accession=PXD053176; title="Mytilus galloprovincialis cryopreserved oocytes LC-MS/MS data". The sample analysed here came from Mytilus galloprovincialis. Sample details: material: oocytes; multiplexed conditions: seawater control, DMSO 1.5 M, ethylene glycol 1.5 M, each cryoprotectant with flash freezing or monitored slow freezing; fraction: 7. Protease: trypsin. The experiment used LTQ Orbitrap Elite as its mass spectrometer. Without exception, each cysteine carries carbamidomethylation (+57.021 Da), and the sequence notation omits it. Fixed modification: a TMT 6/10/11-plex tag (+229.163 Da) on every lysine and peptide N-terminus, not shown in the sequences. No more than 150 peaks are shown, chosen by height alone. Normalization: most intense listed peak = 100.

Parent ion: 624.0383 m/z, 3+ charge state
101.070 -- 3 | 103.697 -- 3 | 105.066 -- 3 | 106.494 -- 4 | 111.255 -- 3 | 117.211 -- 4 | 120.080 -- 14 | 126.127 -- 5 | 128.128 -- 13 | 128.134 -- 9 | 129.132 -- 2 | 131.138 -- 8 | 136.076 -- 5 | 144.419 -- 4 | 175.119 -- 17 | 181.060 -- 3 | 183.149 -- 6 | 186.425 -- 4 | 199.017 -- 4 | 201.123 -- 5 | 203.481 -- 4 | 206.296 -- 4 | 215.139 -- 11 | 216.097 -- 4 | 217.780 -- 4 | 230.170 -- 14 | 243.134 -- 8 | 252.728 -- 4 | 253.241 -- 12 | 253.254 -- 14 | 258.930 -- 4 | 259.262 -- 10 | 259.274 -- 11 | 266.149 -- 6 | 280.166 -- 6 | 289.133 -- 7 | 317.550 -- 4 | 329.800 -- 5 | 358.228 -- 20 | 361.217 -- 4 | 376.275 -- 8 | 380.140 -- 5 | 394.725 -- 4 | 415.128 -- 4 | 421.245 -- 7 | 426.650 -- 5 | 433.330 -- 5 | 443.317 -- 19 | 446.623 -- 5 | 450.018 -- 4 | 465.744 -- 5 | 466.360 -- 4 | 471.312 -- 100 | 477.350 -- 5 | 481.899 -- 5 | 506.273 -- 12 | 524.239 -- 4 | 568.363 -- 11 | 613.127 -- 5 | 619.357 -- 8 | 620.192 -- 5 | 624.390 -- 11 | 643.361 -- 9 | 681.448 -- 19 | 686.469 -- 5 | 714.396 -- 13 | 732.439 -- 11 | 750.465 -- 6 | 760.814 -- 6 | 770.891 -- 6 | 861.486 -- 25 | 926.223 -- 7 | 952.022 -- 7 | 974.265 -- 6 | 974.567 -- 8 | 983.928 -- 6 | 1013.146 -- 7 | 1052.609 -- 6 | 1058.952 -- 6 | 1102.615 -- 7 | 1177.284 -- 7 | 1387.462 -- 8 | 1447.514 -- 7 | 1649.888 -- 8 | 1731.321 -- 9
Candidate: GAIPISQIELLTVMR (confidence 99%)
Chemical formula: C81[13C]4H149N20[15N]O23S; Calculated monoisotopic mass: 1869.0960 Da; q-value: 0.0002; Species: Mytilus galloprovincialis; Order taken from the database: G1-A2, T12-M14
Annotation: 175.119 = y1, 506.273 = y4, 619.357 = y5, 732.439 = y6, 861.486 = y7, 974.567 = y8, 1102.615 = y9, 358.228 = b2, 471.312 = b3, 568.363 = b4, 681.448 = b5, 289.133 = y2-NH3, 643.361 = y11-NH3^2, 750.465 = b6-H2O, 443.317 = a3, 201.123 = internal IS, 215.139 = internal LT, 216.097 = internal SQ, 243.134 = internal IE, 101.070 = immonium Q, 230.170 = cleaved tag, 126.127 = reporter, 128.128 = reporter, 128.134 = reporter, 129.132 = reporter, 131.138 = reporter